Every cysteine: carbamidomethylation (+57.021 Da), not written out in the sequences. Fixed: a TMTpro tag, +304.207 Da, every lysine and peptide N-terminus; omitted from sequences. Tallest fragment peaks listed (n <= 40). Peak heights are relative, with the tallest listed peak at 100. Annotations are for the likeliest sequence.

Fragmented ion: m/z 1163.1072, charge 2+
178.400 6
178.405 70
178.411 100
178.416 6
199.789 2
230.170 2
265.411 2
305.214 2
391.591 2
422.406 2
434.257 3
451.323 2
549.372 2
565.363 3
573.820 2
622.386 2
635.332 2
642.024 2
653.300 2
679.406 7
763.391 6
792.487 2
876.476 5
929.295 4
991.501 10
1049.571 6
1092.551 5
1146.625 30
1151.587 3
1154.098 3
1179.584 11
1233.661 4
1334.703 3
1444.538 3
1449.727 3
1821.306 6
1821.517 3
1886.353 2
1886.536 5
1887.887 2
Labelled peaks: 451.323 y1 +K, 565.363 y2 +N, 622.386 y3 +G, 679.406 y4 +G, 792.487 y5 +L, 1049.571 y7 +PC, 1146.625 y8 +P, 573.820 y8++, 1233.661 y9 +S, 1334.703 y10 +T, 1449.727 y11 +D, 434.257 b1 +E, 635.332 b3 +NS, 763.391 b4 +Q, 876.476 b5 +L, 991.501 b6 +D, 1092.551 b7 +T, 1179.584 b8 +S, 1151.587 a8, 1154.098 precursor-H2O++, 305.214 whole tag
Candidates, best first:
- ENSQLDTSPPCLGGNK | firm, 99%
Modifications: only the fixed ones; Mass error: +3.0 ppm; Share of listed intensity explained: 34%; Measured neutral mass: 2324.200 Da; Order not fixed by the main ion series: N2-S3, P10-C11

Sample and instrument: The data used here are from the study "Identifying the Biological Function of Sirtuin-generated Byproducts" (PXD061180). The sample was sourced from Homo sapiens. Sample details: strain: HCT116; material: cell lysate; extract: soluble fraction after 48-58 °C heat gradient; multiplexed treatments: water control, O-acetyl-ADP-ribose, ADP-ribose, nicotinamide, NAD, AMP (1 mM each). Peptides were generated by digestion with trypsin. MS2 spectra: HCD, acquired on Orbitrap Fusion Lumos.